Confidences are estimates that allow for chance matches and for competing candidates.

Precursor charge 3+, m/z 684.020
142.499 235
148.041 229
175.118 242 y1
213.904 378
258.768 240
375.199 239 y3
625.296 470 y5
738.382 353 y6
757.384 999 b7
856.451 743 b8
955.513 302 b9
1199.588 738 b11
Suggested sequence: RAITADEVVEDLLSYAER [high]
Formula: C88H144N24O32; Matched intensity: 79%; Backbone bonds with an ion: 8 of 17; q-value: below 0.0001; Order taken from the database: R1-E7, E10-D11, S14-Y15, A16-E17

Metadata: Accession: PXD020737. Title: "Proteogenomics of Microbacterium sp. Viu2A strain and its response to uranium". The biological material was derived from Microbacterium sp. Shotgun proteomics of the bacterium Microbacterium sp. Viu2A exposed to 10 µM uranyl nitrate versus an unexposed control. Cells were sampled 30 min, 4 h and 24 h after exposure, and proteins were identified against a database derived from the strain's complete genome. Recorded for this sample: strain: Viu2A. enzyme=trypsin. The instrument was Q Exactive HF.